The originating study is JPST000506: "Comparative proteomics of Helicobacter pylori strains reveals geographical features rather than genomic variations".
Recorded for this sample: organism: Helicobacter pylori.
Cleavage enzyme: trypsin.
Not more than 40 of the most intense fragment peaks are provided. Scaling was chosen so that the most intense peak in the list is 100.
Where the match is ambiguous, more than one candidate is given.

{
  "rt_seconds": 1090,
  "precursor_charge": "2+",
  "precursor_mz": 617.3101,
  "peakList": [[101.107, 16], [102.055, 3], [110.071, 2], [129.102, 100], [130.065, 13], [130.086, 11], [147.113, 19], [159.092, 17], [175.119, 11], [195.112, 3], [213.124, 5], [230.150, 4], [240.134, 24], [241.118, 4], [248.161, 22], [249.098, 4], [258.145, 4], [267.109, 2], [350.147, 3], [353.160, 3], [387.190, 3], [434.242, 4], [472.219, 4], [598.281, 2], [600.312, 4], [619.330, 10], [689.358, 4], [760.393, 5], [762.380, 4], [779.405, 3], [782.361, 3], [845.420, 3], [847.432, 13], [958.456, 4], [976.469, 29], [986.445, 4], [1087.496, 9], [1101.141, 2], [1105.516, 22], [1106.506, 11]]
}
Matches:
1. KEESAAPSWTK [almost certain]
Mods: none
Elemental formula: C54H84N14O19
Explained intensity: 81%
Cleavages seen: 8 of 10
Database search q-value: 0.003
Specificity: one end was not made by the enzyme
Peak identities:
m/z 101.11: a1
m/z 102.06: immonium E
m/z 129.10: y1-H2O
m/z 130.09: y1-NH3
m/z 147.11: y1
m/z 159.09: immonium W
m/z 230.15: a2
m/z 240.13: b2-H2O
m/z 241.12: b2-NH3
m/z 248.16: y2
m/z 258.15: b2
m/z 387.19: b3
m/z 434.24: y3
m/z 472.22: int. PSWT
m/z 598.28: b6-H2O
m/z 600.31: y5-H2O
m/z 689.36: y6
m/z 760.39: y7
m/z 782.36: b8-H2O
m/z 847.43: y8
m/z 958.46: y9-H2O
m/z 976.47: y9
m/z 986.45: b9
m/z 1087.50: b10
m/z 1105.52: y10